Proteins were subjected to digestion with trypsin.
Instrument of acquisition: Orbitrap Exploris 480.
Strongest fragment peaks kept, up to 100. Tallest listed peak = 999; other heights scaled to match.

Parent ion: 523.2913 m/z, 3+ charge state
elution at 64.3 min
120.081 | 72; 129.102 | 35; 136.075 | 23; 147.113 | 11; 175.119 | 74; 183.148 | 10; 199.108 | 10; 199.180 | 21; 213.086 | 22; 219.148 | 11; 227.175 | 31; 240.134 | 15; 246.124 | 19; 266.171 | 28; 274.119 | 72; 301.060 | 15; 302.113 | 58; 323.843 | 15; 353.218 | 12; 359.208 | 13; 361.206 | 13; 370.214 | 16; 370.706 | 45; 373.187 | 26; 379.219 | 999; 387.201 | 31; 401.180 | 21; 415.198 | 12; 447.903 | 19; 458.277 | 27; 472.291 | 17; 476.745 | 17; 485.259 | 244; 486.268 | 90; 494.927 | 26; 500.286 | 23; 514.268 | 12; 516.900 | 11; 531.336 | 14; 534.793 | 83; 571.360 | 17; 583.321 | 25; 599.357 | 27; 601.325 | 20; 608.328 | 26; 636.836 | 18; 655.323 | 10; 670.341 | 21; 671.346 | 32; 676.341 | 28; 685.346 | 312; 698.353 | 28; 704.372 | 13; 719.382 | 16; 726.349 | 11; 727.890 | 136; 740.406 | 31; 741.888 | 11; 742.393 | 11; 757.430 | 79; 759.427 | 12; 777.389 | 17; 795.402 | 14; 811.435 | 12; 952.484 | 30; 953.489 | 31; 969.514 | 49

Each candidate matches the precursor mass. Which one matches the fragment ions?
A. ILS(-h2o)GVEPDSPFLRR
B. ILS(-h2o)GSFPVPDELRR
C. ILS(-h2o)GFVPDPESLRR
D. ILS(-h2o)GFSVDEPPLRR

(C)

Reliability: very likely, 90%
Labelled peaks:
- imm(F), 120.081
- y1, 175.119
- a2, 199.180
- int(PD), 213.086
- b2, 227.175
- int(LS(-h2o)G), 240.134
- y4^2, 266.171
- int(S(-h2o)GF), 274.119
- b4, 353.218
- y6-H2O^2, 370.214
- y6-NH3^2, 370.706
- int(S(-h2o)GFV), 373.187
- y6^2, 379.219
- int(LS(-h2o)GF), 387.201
- y12^3, 447.903
- a5, 472.291
- y8-NH3^2, 476.745
- y8^2, 485.259
- int(ESLR), 486.268
- b5, 500.286
- y4, 531.336
- y9^2, 534.793
- a6, 571.360
- int(PESLR), 583.321
- b6, 599.357
- y10^2, 608.328
- y11^2, 636.836
- y12^2, 671.346
- y13-NH3^2, 719.382
- y13^2, 727.890
- y6-NH3, 740.406
- y6, 757.430
- b8, 811.435
- y8-NH3, 952.484
- y8-NH3+i, 953.489
- y8, 969.514